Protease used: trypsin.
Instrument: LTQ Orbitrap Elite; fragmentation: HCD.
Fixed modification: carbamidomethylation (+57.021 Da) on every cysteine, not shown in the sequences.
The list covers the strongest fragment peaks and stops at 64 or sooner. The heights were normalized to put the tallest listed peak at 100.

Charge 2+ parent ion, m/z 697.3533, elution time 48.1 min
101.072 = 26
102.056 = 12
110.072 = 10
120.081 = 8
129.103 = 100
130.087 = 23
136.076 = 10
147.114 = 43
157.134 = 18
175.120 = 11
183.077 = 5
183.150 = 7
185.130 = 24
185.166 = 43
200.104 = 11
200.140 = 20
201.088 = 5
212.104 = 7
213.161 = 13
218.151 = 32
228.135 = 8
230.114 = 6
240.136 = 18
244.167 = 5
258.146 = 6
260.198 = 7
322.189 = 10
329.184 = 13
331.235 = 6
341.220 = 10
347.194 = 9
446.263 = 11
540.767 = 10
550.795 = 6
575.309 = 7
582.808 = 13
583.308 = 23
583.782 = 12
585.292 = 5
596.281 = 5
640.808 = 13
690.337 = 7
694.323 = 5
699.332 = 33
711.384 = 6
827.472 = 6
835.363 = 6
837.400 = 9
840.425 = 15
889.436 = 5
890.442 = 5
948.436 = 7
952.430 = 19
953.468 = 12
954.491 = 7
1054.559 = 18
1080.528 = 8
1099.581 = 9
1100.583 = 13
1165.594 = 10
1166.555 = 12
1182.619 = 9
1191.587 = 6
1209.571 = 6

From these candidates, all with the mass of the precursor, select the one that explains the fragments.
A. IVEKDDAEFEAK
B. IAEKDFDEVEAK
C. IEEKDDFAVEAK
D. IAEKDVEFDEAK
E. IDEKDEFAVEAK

B
In terms of matched b and y ions, the counts are 5 for A, 14 for B, 6 for C, 10 for D and 7 for E.

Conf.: 90%
Assigned peaks: 102.06 imm. E; 120.08 imm. F; 129.10 y1-H2O; 130.09 y1-NH3; 147.11 y1; 157.13 a2; 185.13 b2; 200.14 y2-H2O; 218.15 y2; 329.18 y3-H2O; 347.19 y3; 446.26 y4; 540.77 y9++; 575.31 y5; 596.28 y10-H2O++; 640.81 y11++; 690.34 y6; 837.40 y7; 948.44 b8; 952.43 y8; 1080.53 y9; 1209.57 y10